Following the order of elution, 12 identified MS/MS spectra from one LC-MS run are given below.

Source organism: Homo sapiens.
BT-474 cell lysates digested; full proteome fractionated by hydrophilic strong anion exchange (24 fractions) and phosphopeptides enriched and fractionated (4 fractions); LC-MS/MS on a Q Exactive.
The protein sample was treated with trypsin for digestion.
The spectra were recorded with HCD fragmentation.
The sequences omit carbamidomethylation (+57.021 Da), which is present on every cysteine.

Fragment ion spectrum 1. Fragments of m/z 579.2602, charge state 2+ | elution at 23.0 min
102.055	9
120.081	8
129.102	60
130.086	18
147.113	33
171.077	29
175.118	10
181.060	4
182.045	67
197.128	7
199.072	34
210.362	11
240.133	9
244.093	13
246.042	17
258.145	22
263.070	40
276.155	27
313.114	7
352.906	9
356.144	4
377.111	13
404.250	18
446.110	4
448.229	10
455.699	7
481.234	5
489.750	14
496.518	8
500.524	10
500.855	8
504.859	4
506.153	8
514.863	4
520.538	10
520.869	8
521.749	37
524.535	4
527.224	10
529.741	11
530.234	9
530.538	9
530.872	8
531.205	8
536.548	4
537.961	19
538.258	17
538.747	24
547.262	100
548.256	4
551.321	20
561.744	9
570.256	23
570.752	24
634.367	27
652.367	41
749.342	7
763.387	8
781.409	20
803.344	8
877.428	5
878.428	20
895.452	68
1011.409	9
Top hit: DM[+15.9949]NETFKEK
Reliability: confident, 99%
Calculated mass: 1156.5070 Da
Bonds covered: 8 of 8
Stretches of unproven order: none
Assigned peaks: 102.055: Imm-E; 120.081: Imm-F; 129.102: y1-H2O; 130.086: y1-NH3; 147.113: y1; 199.072: b2-CH4SO; 244.093: internal NE; 258.145: y2-H2O; 263.070: b2; 276.155: y2; 313.114: b3-CH4SO; 377.111: b3; 404.250: y3; 448.229: y7²⁺; 489.750: y8-CH4SO²⁺; 506.153: b4; 521.749: y8²⁺; 547.262: prec-CH4SO²⁺; 551.321: y4; 570.256: prec-H2O²⁺; 570.752: prec-NH3²⁺; 652.367: y5; 781.409: y6; 878.428: y7-NH3; 895.452: y7; 1011.409: b8

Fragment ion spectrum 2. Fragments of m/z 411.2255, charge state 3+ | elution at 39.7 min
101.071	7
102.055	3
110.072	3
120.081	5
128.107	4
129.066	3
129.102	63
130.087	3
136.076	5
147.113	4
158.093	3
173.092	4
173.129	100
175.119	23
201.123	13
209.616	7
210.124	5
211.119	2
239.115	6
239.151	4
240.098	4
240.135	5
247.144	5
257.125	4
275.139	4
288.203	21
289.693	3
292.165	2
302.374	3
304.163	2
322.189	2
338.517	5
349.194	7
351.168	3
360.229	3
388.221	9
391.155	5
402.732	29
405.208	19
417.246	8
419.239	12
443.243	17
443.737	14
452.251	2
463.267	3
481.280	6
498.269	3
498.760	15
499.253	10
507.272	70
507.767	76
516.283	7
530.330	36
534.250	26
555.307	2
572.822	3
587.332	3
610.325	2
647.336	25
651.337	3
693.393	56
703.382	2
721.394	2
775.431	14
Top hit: SLQQKLETER
Reliability: confident, 99%
Calculated mass: 1230.6568 Da
Bonds covered: 9 of 9
Stretches of unproven order: none
Assigned peaks: 101.071: Imm-Q; 102.055: Imm-E; 158.093: y1-NH3; 173.129: a2; 175.119: y1; 201.123: b2; 257.125: internal QQ; 304.163: y2; 388.221: y6²⁺; 405.208: y3; 443.243: y7-H2O²⁺; 443.737: y7-NH3²⁺; 452.251: y7²⁺; 507.272: y8-H2O²⁺; 507.767: y8-NH3²⁺; 516.283: y8²⁺; 534.250: y4; 572.822: y9²⁺; 647.336: y5; 775.431: y6

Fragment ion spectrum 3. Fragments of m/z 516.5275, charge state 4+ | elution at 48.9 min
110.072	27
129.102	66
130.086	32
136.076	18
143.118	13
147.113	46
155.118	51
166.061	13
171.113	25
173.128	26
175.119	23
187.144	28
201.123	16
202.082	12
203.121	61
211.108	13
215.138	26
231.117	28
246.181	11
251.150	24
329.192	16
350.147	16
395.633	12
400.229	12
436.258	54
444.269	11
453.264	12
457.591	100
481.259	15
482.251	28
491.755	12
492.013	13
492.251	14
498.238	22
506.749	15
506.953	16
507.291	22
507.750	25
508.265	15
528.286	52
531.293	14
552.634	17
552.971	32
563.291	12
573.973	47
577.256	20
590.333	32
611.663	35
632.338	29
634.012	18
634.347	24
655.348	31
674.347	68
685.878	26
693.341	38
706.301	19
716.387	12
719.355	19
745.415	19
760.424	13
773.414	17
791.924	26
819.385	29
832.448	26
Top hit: VMIHPDPERRPSAM[+15.9949]ALVK
Reliability: probable, 90%
Calculated mass: 2062.0816 Da
Bonds covered: 8 of 17
Stretches of unproven order: P5-D6, P7-R10, P11-L16
Assigned peaks: 110.072: Imm-H; 129.102: y1-H2O; 130.086: y1-NH3; 147.113: y1; 203.121: a2; 231.117: b2; 246.181: y2; 350.147: internal HPD; 453.264: a4; 457.591: y12³⁺; 481.259: b4; 528.286: y14³⁺; 573.973: y15³⁺; 611.663: y16³⁺; 655.348: y17³⁺; 685.878: y12²⁺; 693.341: b6; 791.924: y14²⁺; 832.448: y8

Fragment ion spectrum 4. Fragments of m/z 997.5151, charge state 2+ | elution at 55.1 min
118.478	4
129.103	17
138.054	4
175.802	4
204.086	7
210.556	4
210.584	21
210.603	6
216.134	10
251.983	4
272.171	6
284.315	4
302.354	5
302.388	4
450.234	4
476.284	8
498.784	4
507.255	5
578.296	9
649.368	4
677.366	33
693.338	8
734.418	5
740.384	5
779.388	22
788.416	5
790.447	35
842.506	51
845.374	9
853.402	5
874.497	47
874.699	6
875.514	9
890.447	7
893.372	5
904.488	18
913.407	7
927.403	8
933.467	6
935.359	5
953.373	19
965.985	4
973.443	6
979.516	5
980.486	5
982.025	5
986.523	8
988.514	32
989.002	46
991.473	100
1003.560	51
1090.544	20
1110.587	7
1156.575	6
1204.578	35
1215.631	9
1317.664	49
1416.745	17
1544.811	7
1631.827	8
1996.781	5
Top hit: SKFSGAVLNVPDTSDNSKK
Reliability: probable, 95%
Calculated mass: 1993.0116 Da
Bonds covered: 11 of 18
Stretches of unproven order: S1-K2, P11-D12, T13-D15, N16-K19
Assigned peaks: 129.103: y1-H2O; 216.134: b2; 450.234: b4; 476.284: y4; 507.255: b5; 578.296: b6; 649.368: a7; 677.366: b7; 779.388: y7; 790.447: b8; 904.488: b9; 986.523: b10-NH3; 988.514: prec-H2O²⁺; 989.002: prec-NH3²⁺; 991.473: y9; 1003.560: b10; 1090.544: y10; 1204.578: y11; 1215.631: b12; 1317.664: y12; 1416.745: y13; 1544.811: y15; 1631.827: y16

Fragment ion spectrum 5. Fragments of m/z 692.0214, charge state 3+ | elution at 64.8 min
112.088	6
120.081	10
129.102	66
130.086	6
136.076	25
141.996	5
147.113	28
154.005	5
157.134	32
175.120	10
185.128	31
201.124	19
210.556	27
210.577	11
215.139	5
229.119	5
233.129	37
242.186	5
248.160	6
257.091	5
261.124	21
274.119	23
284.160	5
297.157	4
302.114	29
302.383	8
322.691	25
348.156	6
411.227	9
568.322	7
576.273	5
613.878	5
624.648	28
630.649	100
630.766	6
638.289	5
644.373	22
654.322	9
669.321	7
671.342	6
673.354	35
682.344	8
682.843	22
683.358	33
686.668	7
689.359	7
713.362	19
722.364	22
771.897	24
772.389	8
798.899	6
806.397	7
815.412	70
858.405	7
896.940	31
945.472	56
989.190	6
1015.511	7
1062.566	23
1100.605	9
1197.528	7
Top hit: IAPYSVEIKNTCTSVYTK
Reliability: confident, 99%
Calculated mass: 2073.0452 Da
Bonds covered: 9 of 17
Stretches of unproven order: I1-A2, E7-T11, C12-V15
Assigned peaks: 129.102: y1-H2O; 130.086: y1-NH3; 136.076: Imm-Y; 147.113: y1; 157.134: a2; 185.128: b2; 248.160: y2; 348.156: internal PYS; 411.227: y3; 630.649: y16³⁺; 713.362: y12-H2O²⁺; 722.364: y12²⁺; 771.897: y13²⁺; 815.412: y14²⁺; 858.405: y7; 896.940: y15²⁺; 945.472: y16²⁺

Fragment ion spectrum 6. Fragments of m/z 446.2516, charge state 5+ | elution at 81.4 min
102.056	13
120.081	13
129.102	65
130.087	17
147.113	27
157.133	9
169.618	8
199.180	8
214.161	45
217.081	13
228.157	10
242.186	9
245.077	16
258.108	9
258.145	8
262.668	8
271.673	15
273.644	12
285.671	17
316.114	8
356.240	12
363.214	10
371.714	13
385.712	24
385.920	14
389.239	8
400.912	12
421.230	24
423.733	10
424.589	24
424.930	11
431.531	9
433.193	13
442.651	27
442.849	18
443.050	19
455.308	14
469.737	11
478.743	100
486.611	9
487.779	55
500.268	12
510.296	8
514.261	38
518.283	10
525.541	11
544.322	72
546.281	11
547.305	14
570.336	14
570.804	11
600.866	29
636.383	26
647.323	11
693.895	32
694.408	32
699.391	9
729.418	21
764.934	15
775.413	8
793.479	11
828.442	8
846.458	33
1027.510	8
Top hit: RKAVDEAADALLKAKEELEK
Reliability: confident, 99%
Calculated mass: 2226.2220 Da
Bonds covered: 16 of 19
Stretches of unproven order: R1-A3, L18-E19
Assigned peaks: 102.056: Imm-E; 129.102: y1-H2O; 130.087: y1-NH3; 147.113: y1; 169.618: b3-H2O²⁺; 217.081: internal DE-CO; 228.157: b4²⁺; 242.186: internal LK; 245.077: internal DE; 258.108: internal AAD; 258.145: y2-H2O; 285.671: b5²⁺; 316.114: internal DEA; 356.240: b3; 363.214: y9³⁺; 385.712: b7²⁺; 389.239: y3; 400.912: y10³⁺; 421.230: b8²⁺; 423.733: y7²⁺; 424.589: y11³⁺; 442.651: prec-H2O⁵⁺; 442.849: prec-NH3⁵⁺; 443.050: prec-NH3⁵⁺ iso1; 455.308: b4; 469.737: b9-H2O²⁺; 478.743: b9²⁺; 486.611: y13³⁺; 487.779: y8²⁺; 500.268: y4-H2O; 510.296: y14³⁺; 514.261: b10²⁺; 518.283: y4; 544.322: y9²⁺; 570.336: b5; 570.804: b11²⁺; 600.866: y10²⁺; 636.383: y11²⁺; 647.323: y5; 693.895: y12²⁺; 729.418: y13²⁺; 764.934: y14²⁺; 775.413: y6; 828.442: y7-H2O; 846.458: y7; 1027.510: b10

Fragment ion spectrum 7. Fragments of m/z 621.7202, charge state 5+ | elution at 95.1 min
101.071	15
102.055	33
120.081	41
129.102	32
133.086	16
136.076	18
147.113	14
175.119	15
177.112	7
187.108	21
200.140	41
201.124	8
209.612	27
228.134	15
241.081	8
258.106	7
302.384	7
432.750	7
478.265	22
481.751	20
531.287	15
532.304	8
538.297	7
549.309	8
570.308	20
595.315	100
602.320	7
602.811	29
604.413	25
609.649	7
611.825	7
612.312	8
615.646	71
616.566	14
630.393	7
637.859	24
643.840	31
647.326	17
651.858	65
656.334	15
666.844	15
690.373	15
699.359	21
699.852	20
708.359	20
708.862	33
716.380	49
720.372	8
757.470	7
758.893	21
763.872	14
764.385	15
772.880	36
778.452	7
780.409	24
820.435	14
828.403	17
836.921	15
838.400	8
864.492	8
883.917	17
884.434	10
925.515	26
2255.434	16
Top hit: NLPQHRFPAAGLEQEEFDVFTKAPFSK isolated at M+1
Reliability: probable, 90%
Calculated mass: 3102.5563 Da
Bonds covered: 15 of 26
Stretches of unproven order: N1-L2, P3-Q4, H5-A9, A10-G11, D18-V19, T21-K22, P24-S26
Assigned peaks: 101.071: Imm-Q; 102.055: Imm-E; 120.081: Imm-F; 129.102: y1-H2O; 147.113: y1; 200.140: a2; 228.134: b2; 478.265: y4; 531.287: b9²⁺; 549.309: y5; 570.308: y10²⁺; 595.315: b11²⁺; 643.840: y11²⁺; 651.858: b12²⁺; 699.359: y12-H2O²⁺; 699.852: y12-NH3²⁺; 708.359: y12²⁺; 708.862: y12²⁺ iso1; 716.380: b13²⁺; 763.872: y13-H2O²⁺; 764.385: y13-NH3²⁺; 772.880: y13²⁺; 778.452: y7; 780.409: b14²⁺; 828.403: y14-NH3²⁺; 836.921: y14²⁺; 884.434: y23³⁺; 925.515: y8

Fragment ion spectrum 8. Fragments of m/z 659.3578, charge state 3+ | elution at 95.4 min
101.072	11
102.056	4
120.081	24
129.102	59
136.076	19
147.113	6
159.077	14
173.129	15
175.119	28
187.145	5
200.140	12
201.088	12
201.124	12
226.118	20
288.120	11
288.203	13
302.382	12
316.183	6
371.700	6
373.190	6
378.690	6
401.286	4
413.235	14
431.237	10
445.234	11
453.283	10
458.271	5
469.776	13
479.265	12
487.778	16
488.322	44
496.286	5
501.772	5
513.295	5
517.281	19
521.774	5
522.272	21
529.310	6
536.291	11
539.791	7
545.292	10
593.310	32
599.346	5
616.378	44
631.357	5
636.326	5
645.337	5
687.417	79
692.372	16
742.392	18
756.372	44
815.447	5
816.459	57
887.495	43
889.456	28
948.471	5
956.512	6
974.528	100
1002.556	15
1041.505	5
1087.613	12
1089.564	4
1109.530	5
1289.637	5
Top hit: AKLGM[+15.9949]PQFLSAEAQSLLR
Reliability: confident, 98%
Calculated mass: 1975.0561 Da
Bonds covered: 13 of 17
Stretches of unproven order: A1-K2, L3-M5, P6-Q7
Assigned peaks: 101.072: Imm-Q; 102.056: Imm-E; 120.081: Imm-F; 159.077: internal SA; 173.129: internal LS-CO; 175.119: y1; 200.140: b2; 201.088: internal AE; 201.124: internal LS; 226.118: internal PQ; 288.120: internal SAE; 288.203: y2; 371.700: b7²⁺; 373.190: internal PQF; 401.286: y3; 445.234: b8²⁺; 453.283: b5-CH4SO; 488.322: y4; 501.772: b9²⁺; 517.281: b5; 536.291: b10-H2O²⁺; 545.292: b10²⁺; 599.346: y5-NH3; 616.378: y5; 636.326: b12-H2O²⁺; 645.337: b12²⁺; 687.417: y6; 742.392: b7; 816.459: y7; 887.495: y8; 889.456: b8; 956.512: y9-H2O; 974.528: y9; 1087.613: y10

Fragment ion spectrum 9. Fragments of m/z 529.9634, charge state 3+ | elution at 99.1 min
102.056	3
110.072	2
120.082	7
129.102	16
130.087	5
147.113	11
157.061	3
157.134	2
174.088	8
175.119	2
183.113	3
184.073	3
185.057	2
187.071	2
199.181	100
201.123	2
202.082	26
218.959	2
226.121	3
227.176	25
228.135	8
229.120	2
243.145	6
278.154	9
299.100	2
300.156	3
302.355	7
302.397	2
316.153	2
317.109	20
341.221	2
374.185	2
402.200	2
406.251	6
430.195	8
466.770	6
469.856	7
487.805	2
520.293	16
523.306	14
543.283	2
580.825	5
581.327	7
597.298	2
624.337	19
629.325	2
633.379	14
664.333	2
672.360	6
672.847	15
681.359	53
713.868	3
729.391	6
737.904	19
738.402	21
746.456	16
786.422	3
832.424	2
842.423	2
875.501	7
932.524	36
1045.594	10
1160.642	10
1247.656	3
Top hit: LLNSDLGELINKMK
Reliability: confident, 99%
Calculated mass: 1586.8702 Da
Bonds covered: 13 of 13
Stretches of unproven order: none
Assigned peaks: 102.056: Imm-E; 129.102: y1-H2O; 130.087: y1-NH3; 147.113: y1; 174.088: internal NS-CO; 184.073: internal NS-H2O; 187.071: internal GE; 199.181: a2; 201.123: internal DL-CO; 202.082: internal NS; 227.176: b2; 228.135: internal LN; 229.120: internal DL; 243.145: internal NK; 278.154: y2; 299.100: internal NSD-H2O; 300.156: internal LGE; 316.153: internal SDL; 317.109: internal NSD; 341.221: b3; 374.185: internal NKM; 406.251: y3; 430.195: internal LNSD; 466.770: y8²⁺; 520.293: y4; 523.306: y9²⁺; 543.283: b5; 580.825: y10²⁺; 581.327: y10²⁺ iso1; 624.337: y11²⁺; 633.379: y5; 672.360: y12-H2O²⁺; 672.847: y12-NH3²⁺; 681.359: y12²⁺; 729.391: y13-NH3²⁺; 737.904: y13²⁺; 738.402: y13²⁺ iso1; 746.456: y6; 842.423: b8; 875.501: y7; 932.524: y8; 1045.594: y9; 1160.642: y10; 1247.656: y11

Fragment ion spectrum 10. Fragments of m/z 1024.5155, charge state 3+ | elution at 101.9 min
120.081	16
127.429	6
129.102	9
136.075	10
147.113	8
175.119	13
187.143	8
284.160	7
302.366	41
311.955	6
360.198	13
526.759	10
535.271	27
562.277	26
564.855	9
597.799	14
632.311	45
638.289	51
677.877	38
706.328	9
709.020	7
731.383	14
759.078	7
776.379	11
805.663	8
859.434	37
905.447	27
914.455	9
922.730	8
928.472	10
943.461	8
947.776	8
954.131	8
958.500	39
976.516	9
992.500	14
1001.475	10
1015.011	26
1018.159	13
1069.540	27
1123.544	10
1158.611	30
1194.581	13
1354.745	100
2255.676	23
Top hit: NDHSLAPAVFAASSNSFPVSIVQVNSAGQR isolated at M+1
Reliability: probable, 90%
Calculated mass: 3069.5268 Da
Bonds covered: 13 of 29
Stretches of unproven order: N1-A6, P7-V9, S13-F17, P18-V19, S20-I21, N25-A27, G28-Q29
Assigned peaks: 120.081: Imm-F; 175.119: y1; 284.160: internal PVS; 360.198: y3; 526.759: b10²⁺; 562.277: b11²⁺; 597.799: b12²⁺; 632.311: y6; 638.289: b6; 677.877: y13²⁺; 731.383: y7; 859.434: y8; 905.447: b9; 958.500: y9; 1123.544: b11; 1158.611: y11; 1194.581: b12; 1354.745: y13

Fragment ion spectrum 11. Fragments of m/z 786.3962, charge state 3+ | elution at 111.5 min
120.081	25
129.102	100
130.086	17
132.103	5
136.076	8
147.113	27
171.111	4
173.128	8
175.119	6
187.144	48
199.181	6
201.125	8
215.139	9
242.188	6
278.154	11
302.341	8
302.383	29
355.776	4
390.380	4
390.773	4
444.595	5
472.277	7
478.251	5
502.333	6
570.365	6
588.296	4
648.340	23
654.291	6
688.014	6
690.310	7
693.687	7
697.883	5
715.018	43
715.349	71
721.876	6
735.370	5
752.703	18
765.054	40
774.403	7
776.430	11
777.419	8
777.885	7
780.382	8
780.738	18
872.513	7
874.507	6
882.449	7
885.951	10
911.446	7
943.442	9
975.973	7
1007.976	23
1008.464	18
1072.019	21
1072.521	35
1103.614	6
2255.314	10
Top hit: TLKEDTM[+15.9949]EVEEFLKEAAVMK
Reliability: probable, 90%
Calculated mass: 2356.1542 Da
Bonds covered: 7 of 19
Stretches of unproven order: T1-L2, D5-L13, E15-V18
Assigned peaks: 120.081: Imm-F; 129.102: y1-H2O; 130.086: y1-NH3; 147.113: y1; 187.144: a2; 215.139: b2; 278.154: y2; 472.277: b4; 648.340: y6; 715.018: y18³⁺; 715.349: y18³⁺ iso1; 776.430: y7; 780.382: prec-H2O³⁺; 911.446: y16-CH4SO²⁺; 943.442: y16²⁺; 975.973: y17-CH4SO²⁺; 1007.976: y17²⁺; 1072.019: y18²⁺; 1072.521: y18²⁺ iso1

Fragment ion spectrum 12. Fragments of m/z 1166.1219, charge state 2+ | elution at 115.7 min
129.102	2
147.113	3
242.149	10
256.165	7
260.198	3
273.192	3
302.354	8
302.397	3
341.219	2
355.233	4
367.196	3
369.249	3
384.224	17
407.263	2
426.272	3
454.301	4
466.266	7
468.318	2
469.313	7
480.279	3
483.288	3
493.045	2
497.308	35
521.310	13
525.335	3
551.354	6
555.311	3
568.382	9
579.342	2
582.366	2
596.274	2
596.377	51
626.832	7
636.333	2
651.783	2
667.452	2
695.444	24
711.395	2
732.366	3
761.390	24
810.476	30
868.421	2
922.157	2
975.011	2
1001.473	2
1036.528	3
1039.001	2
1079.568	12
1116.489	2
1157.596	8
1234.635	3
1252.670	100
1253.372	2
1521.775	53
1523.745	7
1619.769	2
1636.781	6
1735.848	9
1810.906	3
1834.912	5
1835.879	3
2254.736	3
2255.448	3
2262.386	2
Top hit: AALQLVVDPGDPRSYLDNFIK
Reliability: confident, 99%
Calculated mass: 2330.2270 Da
Bonds covered: 12 of 20
Stretches of unproven order: A1-L3, P9-D11, P12-L16
Assigned peaks: 129.102: y1-H2O; 147.113: y1; 242.149: internal LQ; 256.165: b3; 260.198: y2; 341.219: internal QLV; 355.233: internal LQL; 367.196: b4-NH3; 384.224: b4; 407.263: y3; 426.272: internal ALQL; 454.301: internal LQLV; 469.313: a5; 480.279: b5-NH3; 497.308: b5; 521.310: y4; 568.382: a6; 579.342: b6-NH3; 596.377: b6; 626.832: y10²⁺; 636.333: y5; 667.452: a7; 695.444: b7; 732.366: internal PRSYLD; 761.390: y13²⁺; 810.476: b8; 868.421: y15²⁺; 1036.528: b19²⁺; 1079.568: b11; 1157.596: prec-NH3²⁺; 1234.635: y10-H2O; 1252.670: y10; 1521.775: y13; 1619.769: y14-NH3; 1636.781: y14; 1735.848: y15; 1810.906: b17; 1834.912: y16